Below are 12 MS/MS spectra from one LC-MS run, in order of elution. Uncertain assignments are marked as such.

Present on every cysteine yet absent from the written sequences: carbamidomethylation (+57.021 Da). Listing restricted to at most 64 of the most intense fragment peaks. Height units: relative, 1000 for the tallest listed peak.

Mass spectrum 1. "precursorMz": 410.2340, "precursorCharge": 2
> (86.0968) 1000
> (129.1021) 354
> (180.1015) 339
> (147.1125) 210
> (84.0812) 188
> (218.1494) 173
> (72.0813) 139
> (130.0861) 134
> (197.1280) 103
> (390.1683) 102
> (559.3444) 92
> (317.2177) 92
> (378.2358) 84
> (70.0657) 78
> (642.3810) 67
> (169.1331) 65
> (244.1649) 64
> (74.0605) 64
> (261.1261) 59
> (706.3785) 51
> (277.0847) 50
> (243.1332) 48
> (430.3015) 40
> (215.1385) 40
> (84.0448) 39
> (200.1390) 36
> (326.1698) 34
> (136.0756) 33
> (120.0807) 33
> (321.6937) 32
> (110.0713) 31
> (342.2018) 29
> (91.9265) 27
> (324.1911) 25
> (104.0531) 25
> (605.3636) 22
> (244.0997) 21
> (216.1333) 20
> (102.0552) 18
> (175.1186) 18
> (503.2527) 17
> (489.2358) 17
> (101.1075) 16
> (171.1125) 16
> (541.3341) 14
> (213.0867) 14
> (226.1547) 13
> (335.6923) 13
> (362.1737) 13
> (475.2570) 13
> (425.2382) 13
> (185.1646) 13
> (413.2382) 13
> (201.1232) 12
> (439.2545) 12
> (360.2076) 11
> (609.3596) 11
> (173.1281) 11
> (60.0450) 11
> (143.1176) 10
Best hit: LM[Oxidation]EIVAK 95%
Formula: C36H66N8O11S
Explained intensity: 78%
Cleavages seen: 6 of 6
Order not fixed by the main ion series: none
Peak identities:
> (86.0968) 1000 [imm L/I]
> (129.1021) 354 [y1-H2O]
> (180.1015) 339 [?]
> (147.1125) 210 [y1]
> (84.0812) 188 [imm K-NH3]
> (218.1494) 173 [y2]
> (72.0813) 139 [imm V]
> (130.0861) 134 [y1-NH3]
> (197.1280) 103 [b2-CH4SO]
> (390.1683) 102 [b3]
> (559.3444) 92 [y5]
> (317.2177) 92 [y3]
> (378.2358) 84 [parent-CH4SO 2+]
> (70.0657) 78 [?]
> (642.3810) 67 [y6-CH4SO]
> (169.1331) 65 [?]
> (244.1649) 64 [?]
> (74.0605) 64 [?]
> (261.1261) 59 [b2]
> (706.3785) 51 [y6]
> (277.0847) 50 [M[Oxidation]E internal]
> (243.1332) 48 [EI internal]
> (430.3015) 40 [y4]
> (215.1385) 40 [EI-CO internal]
> (84.0448) 39 [imm E-H2O]
> (200.1390) 36 [y2-H2O]
> (326.1698) 34 [b3-CH4SO]
> (136.0756) 33 [?]
> (120.0807) 33 [?]
> (321.6937) 32 [?]
> (110.0713) 31 [?]
> (342.2018) 29 [EIV internal]
> (91.9265) 27 [?]
> (324.1911) 25 [EIV-H2O internal]
> (104.0531) 25 [imm M]
> (605.3636) 22 [?]
> (244.0997) 21 [?]
> (216.1333) 20 [?]
> (102.0552) 18 [imm E]
> (175.1186) 18 [?]
> (503.2527) 17 [b4]
> (489.2358) 17 [M[Oxidation]EIV internal]
> (101.1075) 16 [imm K]
> (171.1125) 16 [VA internal]
> (541.3341) 14 [y5-H2O]
> (213.0867) 14 [?]
> (226.1547) 13 [?]
> (335.6923) 13 [?]
> (362.1737) 13 [a3]
> (475.2570) 13 [a4]
> (425.2382) 13 [?]
> (185.1646) 13 [?]
> (413.2382) 13 [EIVA internal]
> (201.1232) 12 [y2-NH3]
> (439.2545) 12 [b4-CH4SO]
> (360.2076) 11 [?]
> (609.3596) 11 [b6-CH4SO]
> (173.1281) 11 [?]
> (60.0450) 11 [?]
> (143.1176) 10 [VA-CO internal]

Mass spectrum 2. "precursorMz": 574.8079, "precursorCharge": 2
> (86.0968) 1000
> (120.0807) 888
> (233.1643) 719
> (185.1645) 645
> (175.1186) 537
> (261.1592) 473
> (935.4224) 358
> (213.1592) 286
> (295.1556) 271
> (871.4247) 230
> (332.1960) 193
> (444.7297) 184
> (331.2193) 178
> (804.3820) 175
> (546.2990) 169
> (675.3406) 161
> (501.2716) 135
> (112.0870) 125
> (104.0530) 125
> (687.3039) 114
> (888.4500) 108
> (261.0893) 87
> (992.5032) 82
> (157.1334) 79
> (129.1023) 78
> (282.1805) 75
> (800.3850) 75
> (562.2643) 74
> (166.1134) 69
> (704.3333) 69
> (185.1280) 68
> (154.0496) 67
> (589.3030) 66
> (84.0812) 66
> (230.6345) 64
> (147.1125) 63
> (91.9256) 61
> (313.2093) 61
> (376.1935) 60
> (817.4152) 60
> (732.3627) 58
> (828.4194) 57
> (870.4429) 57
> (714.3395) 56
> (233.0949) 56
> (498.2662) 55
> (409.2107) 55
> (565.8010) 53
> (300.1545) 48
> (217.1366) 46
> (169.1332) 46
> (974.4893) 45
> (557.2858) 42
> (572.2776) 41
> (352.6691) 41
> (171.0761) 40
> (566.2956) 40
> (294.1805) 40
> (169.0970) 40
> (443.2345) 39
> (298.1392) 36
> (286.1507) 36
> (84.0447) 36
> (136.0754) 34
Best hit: none found

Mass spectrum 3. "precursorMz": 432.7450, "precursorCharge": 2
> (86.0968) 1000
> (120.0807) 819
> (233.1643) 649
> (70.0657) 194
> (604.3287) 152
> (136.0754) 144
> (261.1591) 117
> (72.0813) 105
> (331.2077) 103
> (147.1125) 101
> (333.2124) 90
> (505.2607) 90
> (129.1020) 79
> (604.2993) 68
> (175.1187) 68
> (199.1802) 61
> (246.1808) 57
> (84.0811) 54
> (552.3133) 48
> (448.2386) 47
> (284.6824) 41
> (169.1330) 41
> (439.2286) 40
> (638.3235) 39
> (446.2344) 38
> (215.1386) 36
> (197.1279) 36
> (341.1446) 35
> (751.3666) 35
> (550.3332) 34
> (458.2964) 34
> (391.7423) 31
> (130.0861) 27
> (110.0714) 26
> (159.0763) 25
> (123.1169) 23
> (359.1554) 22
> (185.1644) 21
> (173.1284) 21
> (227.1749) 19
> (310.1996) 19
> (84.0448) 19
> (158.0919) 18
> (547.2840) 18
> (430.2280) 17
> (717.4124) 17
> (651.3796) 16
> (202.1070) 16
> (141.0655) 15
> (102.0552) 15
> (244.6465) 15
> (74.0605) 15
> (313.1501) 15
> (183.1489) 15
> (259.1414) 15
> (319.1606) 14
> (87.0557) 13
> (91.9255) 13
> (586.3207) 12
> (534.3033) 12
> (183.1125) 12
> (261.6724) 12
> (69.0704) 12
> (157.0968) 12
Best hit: unidentified

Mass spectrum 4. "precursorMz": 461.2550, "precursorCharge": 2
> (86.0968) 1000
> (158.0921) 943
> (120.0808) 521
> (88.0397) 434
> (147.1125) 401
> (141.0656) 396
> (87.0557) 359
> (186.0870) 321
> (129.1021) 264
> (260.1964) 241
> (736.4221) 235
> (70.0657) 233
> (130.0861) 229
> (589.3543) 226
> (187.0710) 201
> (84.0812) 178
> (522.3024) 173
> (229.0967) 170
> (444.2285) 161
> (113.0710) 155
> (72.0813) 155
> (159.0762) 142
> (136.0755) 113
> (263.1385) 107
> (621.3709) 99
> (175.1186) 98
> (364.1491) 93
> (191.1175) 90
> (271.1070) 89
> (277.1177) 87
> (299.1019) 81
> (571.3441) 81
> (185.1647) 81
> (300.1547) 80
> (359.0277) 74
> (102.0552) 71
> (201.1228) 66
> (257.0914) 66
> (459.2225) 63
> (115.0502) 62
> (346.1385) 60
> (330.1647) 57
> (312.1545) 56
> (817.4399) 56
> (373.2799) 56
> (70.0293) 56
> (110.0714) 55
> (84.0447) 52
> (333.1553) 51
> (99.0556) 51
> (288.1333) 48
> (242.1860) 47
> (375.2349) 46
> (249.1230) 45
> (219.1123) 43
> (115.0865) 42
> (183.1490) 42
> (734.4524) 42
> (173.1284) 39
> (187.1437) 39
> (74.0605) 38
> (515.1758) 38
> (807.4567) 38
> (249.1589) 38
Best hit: NAFESLLK 90%
Formula: C42H68N10O13
Explained intensity: 61%
Cleavages seen: 6 of 7
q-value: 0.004
Order not fixed by the main ion series: E4-S5
Peak identities:
> (86.0968) 1000 [imm L/I]
> (158.0921) 943 [a2]
> (120.0808) 521 [imm F]
> (88.0397) 434 [?]
> (147.1125) 401 [y1]
> (141.0656) 396 [?]
> (87.0557) 359 [a1]
> (186.0870) 321 [b2]
> (129.1021) 264 [y1-H2O]
> (260.1964) 241 [y2]
> (736.4221) 235 [y6]
> (70.0657) 233 [?]
> (130.0861) 229 [y1-NH3]
> (589.3543) 226 [y5]
> (187.0710) 201 [?]
> (84.0812) 178 [imm K-NH3]
> (522.3024) 173 [?]
> (229.0967) 170 [?]
> (444.2285) 161 [?]
> (113.0710) 155 [?]
> (72.0813) 155 [?]
> (159.0762) 142 [?]
> (136.0755) 113 [?]
> (263.1385) 107 [?]
> (621.3709) 99 [?]
> (175.1186) 98 [?]
> (364.1491) 93 [FES internal]
> (191.1175) 90 [AF-CO internal]
> (271.1070) 89 [?]
> (277.1177) 87 [FE internal]
> (299.1019) 81 [?]
> (571.3441) 81 [y5-H2O]
> (185.1647) 81 [?]
> (300.1547) 80 [?]
> (359.0277) 74 [?]
> (102.0552) 71 [imm E]
> (201.1228) 66 [SL internal]
> (257.0914) 66 [?]
> (459.2225) 63 [?]
> (115.0502) 62 [?]
> (346.1385) 60 [FES-H2O internal]
> (330.1647) 57 [ESL internal]
> (312.1545) 56 [ESL-H2O internal]
> (817.4399) 56 [?]
> (373.2799) 56 [y3]
> (70.0293) 56 [?]
> (110.0714) 55 [?]
> (84.0447) 52 [imm E-H2O]
> (333.1553) 51 [b3]
> (99.0556) 51 [?]
> (288.1333) 48 [?]
> (242.1860) 47 [y2-H2O]
> (375.2349) 46 [?]
> (249.1230) 45 [FE-CO internal]
> (219.1123) 43 [AF internal]
> (115.0865) 42 [?]
> (183.1490) 42 [?]
> (734.4524) 42 [?]
> (173.1284) 39 [SL-CO internal]
> (187.1437) 39 [?]
> (74.0605) 38 [?]
> (515.1758) 38 [?]
> (807.4567) 38 [y7]
> (249.1589) 38 [?]

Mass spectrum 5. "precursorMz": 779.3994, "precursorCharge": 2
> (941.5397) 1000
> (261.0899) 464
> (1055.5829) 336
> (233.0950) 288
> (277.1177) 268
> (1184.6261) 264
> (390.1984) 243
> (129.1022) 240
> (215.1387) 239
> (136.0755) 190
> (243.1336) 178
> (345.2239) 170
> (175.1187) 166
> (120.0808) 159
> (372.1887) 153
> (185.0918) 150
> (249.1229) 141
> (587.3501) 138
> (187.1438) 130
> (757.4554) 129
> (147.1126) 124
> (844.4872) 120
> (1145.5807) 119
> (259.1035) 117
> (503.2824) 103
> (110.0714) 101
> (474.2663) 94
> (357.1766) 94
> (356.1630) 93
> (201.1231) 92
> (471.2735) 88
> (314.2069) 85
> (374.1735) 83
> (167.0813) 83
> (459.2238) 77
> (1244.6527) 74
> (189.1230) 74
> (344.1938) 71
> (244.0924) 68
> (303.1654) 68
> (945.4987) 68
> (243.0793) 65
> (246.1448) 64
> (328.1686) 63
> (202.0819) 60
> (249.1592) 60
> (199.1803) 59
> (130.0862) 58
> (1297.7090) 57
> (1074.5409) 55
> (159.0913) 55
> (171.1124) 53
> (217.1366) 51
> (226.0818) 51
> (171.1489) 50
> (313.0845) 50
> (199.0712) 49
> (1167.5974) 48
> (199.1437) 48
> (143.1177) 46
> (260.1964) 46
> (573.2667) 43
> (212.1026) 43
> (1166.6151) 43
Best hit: EMLENPDGIIEGIK 90%
Formula: C67H112N16O24S
Explained intensity: 43%
Cleavages seen: 7 of 13
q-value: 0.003
Protein match: Ion-translocating oxidoreductase complex subunit C (rnfC, L7VRW4)
Residues: 173-186
Order not fixed by the main ion series: E1-M2, D7-G12
Peak identities:
> (941.5397) 1000 [y9]
> (261.0899) 464 [b2]
> (1055.5829) 336 [y10]
> (233.0950) 288 [a2]
> (277.1177) 268 [?]
> (1184.6261) 264 [y11]
> (390.1984) 243 [?]
> (129.1022) 240 [y1-H2O]
> (215.1387) 239 [?]
> (136.0755) 190 [?]
> (243.1336) 178 [?]
> (345.2239) 170 [?]
> (175.1187) 166 [?]
> (120.0808) 159 [?]
> (372.1887) 153 [?]
> (185.0918) 150 [?]
> (249.1229) 141 [?]
> (587.3501) 138 [?]
> (187.1438) 130 [?]
> (757.4554) 129 [?]
> (147.1126) 124 [y1]
> (844.4872) 120 [y8]
> (1145.5807) 119 [?]
> (259.1035) 117 [?]
> (503.2824) 103 [?]
> (110.0714) 101 [?]
> (474.2663) 94 [?]
> (357.1766) 94 [LEN internal]
> (356.1630) 93 [b3-H2O]
> (201.1231) 92 [?]
> (471.2735) 88 [y9 2+]
> (314.2069) 85 [?]
> (374.1735) 83 [b3]
> (167.0813) 83 [?]
> (459.2238) 77 [?]
> (1244.6527) 74 [?]
> (189.1230) 74 [?]
> (344.1938) 71 [?]
> (244.0924) 68 [?]
> (303.1654) 68 [?]
> (945.4987) 68 [?]
> (243.0793) 65 [b2-H2O]
> (246.1448) 64 [?]
> (328.1686) 63 [?]
> (202.0819) 60 [?]
> (249.1592) 60 [?]
> (199.1803) 59 [?]
> (130.0862) 58 [y1-NH3]
> (1297.7090) 57 [y12]
> (1074.5409) 55 [?]
> (159.0913) 55 [?]
> (171.1124) 53 [?]
> (217.1366) 51 [?]
> (226.0818) 51 [?]
> (171.1489) 50 [?]
> (313.0845) 50 [?]
> (199.0712) 49 [?]
> (1167.5974) 48 [y11-NH3]
> (199.1437) 48 [?]
> (143.1177) 46 [?]
> (260.1964) 46 [y2]
> (573.2667) 43 [?]
> (212.1026) 43 [?]
> (1166.6151) 43 [y11-H2O]

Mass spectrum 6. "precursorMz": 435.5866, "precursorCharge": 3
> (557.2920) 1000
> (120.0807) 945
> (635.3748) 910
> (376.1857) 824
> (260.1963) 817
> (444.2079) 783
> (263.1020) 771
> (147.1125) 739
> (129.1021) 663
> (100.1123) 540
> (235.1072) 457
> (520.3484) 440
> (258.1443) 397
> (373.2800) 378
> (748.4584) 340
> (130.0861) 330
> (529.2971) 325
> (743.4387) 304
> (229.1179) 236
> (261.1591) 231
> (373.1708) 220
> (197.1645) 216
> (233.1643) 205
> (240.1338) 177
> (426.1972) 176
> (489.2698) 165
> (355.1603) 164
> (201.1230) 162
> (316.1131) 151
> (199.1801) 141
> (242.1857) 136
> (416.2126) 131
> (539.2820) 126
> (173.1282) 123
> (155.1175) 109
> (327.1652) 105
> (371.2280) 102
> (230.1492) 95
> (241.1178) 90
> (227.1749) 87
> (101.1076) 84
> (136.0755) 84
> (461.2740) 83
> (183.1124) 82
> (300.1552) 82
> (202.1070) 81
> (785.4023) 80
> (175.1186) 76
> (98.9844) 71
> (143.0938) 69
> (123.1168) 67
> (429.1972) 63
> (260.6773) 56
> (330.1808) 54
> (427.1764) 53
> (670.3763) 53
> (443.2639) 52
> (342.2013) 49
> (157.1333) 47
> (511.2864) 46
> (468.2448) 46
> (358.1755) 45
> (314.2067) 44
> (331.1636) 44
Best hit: EDLAKDILFLK 60%; or EDLAKIDLFLK 10%; or anything else 30%
Peak identities for the first candidate:
> (557.2920) 1000 [b5]
> (120.0807) 945 [imm F]
> (635.3748) 910 [?]
> (376.1857) 824 [?]
> (260.1963) 817 [y2]
> (444.2079) 783 [?]
> (263.1020) 771 [?]
> (147.1125) 739 [y1]
> (129.1021) 663 [y1-H2O]
> (100.1123) 540 [?]
> (235.1072) 457 [?]
> (520.3484) 440 [y4]
> (258.1443) 397 [?]
> (373.2800) 378 [?]
> (748.4584) 340 [y6]
> (130.0861) 330 [y1-NH3]
> (529.2971) 325 [a5]
> (743.4387) 304 [?]
> (229.1179) 236 [?]
> (261.1591) 231 [?]
> (373.1708) 220 [?]
> (197.1645) 216 [?]
> (233.1643) 205 [?]
> (240.1338) 177 [?]
> (426.1972) 176 [?]
> (489.2698) 165 [DILF internal]
> (355.1603) 164 [?]
> (201.1230) 162 [?]
> (316.1131) 151 [?]
> (199.1801) 141 [?]
> (242.1857) 136 [y2-H2O]
> (416.2126) 131 [?]
> (539.2820) 126 [b5-H2O]
> (173.1282) 123 [?]
> (155.1175) 109 [?]
> (327.1652) 105 [?]
> (371.2280) 102 [?]
> (230.1492) 95 [?]
> (241.1178) 90 [?]
> (227.1749) 87 [?]
> (101.1076) 84 [imm K]
> (136.0755) 84 [?]
> (461.2740) 83 [?]
> (183.1124) 82 [?]
> (300.1552) 82 [DLA internal]
> (202.1070) 81 [?]
> (785.4023) 80 [b7]
> (175.1186) 76 [?]
> (98.9844) 71 [?]
> (143.0938) 69 [?]
> (123.1168) 67 [?]
> (429.1972) 63 [b4]
> (260.6773) 56 [y4 2+]
> (330.1808) 54 [?]
> (427.1764) 53 [?]
> (670.3763) 53 [?]
> (443.2639) 52 [?]
> (342.2013) 49 [DIL internal]
> (157.1333) 47 [?]
> (511.2864) 46 [?]
> (468.2448) 46 [?]
> (358.1755) 45 [?]
> (314.2067) 44 [?]
> (331.1636) 44 [?]

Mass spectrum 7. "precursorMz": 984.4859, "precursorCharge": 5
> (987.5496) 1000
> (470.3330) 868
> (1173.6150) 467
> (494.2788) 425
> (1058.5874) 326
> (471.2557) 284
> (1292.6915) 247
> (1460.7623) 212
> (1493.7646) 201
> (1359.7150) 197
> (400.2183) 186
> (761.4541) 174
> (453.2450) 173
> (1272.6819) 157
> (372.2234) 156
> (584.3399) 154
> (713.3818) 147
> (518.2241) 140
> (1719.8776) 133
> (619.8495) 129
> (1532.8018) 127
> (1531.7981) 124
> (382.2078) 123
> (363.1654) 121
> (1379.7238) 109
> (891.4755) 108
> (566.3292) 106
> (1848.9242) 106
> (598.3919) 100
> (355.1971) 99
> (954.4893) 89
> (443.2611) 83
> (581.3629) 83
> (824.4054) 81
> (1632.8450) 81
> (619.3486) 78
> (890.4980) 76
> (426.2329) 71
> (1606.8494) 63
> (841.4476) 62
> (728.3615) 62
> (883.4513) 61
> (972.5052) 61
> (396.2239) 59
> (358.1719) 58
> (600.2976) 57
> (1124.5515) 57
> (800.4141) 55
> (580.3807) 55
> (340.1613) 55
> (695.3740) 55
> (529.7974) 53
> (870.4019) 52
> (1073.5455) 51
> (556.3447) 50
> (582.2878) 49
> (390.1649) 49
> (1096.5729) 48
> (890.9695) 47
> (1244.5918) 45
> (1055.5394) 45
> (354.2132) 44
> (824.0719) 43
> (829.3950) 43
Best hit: no reliable match
Several fragments fit a peptide of similar m/z: NTFINSPVLLDATYCLK, charge 2, m/z 985.01; its peaks: b3 (363.1654), y7 (870.4019), y9 (1096.5729), y11 (1292.6915), y12 (1379.7238), y13 (1493.7646), y14 (1606.8494)

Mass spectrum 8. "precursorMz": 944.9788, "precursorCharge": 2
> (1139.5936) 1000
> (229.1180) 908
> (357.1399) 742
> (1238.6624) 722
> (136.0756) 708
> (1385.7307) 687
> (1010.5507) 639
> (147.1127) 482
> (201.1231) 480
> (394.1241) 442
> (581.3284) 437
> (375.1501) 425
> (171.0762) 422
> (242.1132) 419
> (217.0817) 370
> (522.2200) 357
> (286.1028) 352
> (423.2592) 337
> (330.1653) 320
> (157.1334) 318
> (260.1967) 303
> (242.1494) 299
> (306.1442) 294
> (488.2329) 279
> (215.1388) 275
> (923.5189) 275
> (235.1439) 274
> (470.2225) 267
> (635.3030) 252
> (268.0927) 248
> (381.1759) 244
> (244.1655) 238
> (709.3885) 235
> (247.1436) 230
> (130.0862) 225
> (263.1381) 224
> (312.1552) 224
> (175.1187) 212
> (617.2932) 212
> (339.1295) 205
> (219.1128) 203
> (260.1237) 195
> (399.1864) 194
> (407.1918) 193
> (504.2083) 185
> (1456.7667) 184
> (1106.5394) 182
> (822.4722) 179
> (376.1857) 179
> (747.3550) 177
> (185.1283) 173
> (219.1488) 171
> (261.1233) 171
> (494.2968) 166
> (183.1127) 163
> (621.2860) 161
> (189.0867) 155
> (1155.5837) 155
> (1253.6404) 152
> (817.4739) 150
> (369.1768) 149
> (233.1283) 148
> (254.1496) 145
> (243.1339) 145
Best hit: none found

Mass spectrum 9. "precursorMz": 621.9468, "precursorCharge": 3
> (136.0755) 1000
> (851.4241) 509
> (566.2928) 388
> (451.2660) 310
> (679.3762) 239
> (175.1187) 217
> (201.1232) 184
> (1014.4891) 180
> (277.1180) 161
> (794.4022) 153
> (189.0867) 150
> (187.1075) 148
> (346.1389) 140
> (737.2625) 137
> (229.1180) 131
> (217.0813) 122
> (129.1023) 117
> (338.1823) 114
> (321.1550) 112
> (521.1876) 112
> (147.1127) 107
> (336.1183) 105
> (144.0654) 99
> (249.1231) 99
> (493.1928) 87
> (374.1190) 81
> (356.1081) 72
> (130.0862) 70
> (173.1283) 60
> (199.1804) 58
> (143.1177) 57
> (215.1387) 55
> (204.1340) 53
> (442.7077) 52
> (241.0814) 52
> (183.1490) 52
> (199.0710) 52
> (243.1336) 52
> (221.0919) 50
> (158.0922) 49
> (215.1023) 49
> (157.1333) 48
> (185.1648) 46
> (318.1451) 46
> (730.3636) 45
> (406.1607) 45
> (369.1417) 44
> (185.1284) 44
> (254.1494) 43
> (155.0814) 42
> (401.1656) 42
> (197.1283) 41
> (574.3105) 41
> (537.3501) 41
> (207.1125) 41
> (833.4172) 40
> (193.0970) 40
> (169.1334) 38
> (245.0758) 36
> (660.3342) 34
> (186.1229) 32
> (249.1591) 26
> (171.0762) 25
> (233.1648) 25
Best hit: unassigned

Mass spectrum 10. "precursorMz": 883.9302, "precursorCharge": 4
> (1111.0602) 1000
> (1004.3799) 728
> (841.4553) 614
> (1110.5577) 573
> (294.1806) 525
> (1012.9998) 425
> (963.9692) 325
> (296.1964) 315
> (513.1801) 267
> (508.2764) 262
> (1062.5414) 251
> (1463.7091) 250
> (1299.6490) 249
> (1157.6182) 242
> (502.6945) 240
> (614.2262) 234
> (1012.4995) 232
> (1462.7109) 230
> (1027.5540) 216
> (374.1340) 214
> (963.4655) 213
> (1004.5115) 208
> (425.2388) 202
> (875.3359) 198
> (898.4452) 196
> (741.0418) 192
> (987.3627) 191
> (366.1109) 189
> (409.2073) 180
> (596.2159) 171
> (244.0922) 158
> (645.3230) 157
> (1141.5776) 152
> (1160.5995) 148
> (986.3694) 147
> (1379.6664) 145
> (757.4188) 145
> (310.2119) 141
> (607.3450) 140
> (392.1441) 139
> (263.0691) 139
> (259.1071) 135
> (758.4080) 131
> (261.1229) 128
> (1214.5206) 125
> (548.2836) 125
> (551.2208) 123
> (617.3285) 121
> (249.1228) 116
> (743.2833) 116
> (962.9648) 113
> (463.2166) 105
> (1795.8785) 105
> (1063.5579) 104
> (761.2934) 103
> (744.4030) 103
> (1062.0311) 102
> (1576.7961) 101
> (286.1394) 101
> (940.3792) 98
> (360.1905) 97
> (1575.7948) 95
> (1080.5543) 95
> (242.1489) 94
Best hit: unknown

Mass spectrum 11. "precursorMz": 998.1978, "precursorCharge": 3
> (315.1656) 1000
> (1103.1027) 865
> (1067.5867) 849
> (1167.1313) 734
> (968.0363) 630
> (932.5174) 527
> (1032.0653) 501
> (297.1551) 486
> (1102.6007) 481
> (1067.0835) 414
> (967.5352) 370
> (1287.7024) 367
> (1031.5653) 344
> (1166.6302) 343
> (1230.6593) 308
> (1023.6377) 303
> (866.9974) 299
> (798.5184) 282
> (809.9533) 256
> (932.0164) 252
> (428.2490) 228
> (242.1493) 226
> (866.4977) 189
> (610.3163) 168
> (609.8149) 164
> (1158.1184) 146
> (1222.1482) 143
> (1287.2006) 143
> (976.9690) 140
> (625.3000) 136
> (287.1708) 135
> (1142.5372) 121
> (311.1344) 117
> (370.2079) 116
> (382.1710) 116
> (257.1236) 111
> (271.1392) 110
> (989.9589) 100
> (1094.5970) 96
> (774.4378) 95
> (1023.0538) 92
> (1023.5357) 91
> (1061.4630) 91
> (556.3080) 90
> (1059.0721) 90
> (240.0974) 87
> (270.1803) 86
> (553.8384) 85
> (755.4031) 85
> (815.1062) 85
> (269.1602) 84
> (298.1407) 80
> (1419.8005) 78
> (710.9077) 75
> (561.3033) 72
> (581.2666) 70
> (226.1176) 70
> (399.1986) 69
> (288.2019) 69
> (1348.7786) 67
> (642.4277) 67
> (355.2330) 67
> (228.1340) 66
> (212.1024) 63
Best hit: unassigned

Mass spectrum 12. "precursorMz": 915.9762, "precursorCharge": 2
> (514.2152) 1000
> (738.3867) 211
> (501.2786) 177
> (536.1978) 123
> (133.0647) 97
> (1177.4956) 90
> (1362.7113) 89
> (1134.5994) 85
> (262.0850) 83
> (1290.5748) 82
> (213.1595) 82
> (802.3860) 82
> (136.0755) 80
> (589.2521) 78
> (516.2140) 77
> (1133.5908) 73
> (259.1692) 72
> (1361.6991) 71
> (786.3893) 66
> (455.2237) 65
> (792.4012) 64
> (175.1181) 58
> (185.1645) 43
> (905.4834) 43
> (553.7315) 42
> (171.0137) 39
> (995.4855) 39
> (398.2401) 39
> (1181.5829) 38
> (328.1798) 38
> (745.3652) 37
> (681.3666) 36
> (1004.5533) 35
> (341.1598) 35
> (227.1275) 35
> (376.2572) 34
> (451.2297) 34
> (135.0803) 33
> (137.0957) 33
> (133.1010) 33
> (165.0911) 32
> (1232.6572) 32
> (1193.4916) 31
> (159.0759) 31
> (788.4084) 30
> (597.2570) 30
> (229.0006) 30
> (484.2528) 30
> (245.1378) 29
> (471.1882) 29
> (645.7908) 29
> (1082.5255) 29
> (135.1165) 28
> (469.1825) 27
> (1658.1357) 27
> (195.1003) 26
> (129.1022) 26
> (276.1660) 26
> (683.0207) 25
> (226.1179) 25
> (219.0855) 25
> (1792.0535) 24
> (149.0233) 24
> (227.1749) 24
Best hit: unassigned

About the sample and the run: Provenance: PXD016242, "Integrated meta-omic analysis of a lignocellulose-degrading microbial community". Sample details: organism: SEM1b microbial consortium (Ruminiclostridium thermocellum, Coprothermobacter proteolyticus, Methanothermobacter thermautotrophicus and others); material: cells from culture; medium: spruce cellulose medium; time: 18 h. enzyme=trypsin. These are HCD spectra acquired on Q Exactive.